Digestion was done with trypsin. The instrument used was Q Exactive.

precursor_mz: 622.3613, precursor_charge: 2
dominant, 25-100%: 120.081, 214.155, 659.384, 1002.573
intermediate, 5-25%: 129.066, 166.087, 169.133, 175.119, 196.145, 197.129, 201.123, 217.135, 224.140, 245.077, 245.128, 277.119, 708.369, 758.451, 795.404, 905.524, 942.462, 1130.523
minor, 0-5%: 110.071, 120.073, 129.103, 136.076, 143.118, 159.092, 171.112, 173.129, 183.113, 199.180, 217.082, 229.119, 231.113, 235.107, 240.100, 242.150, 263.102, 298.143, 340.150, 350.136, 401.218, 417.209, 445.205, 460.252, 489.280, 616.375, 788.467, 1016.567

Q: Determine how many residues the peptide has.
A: The peptide is 11 residues long.

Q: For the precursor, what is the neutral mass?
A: Result 1242.708 Da; calc: (m/z − 1.00728) × 2.

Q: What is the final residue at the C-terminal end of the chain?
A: R = arginine.

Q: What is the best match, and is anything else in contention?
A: QIPFVGILSNR
Estimated probability: 99%
Lower-ranked matches: none

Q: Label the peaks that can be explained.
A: {"120.081": "imm F", "143.118": "int GI-CO", "171.112": "int GI", "173.129": "int LS-CO", "175.119": "y1", "183.113": "int LS-H2O", "201.123": "int LS", "214.155": "a2", "217.135": "int PF-CO", "224.140": "b2-H2O", "242.150": "b2", "245.128": "int PF", "401.218": "int PFVG", "489.280": "y4", "659.384": "y6", "758.451": "y7", "905.524": "y8", "1002.573": "y9"}

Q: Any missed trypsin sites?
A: No.

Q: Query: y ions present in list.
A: y1, y4, y6, y7, y8 and y9.

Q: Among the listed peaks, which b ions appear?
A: b2.

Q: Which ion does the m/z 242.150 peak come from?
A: Peak at m/z 242.150, assigned b2: the first 2 residues (QI), charge 1+.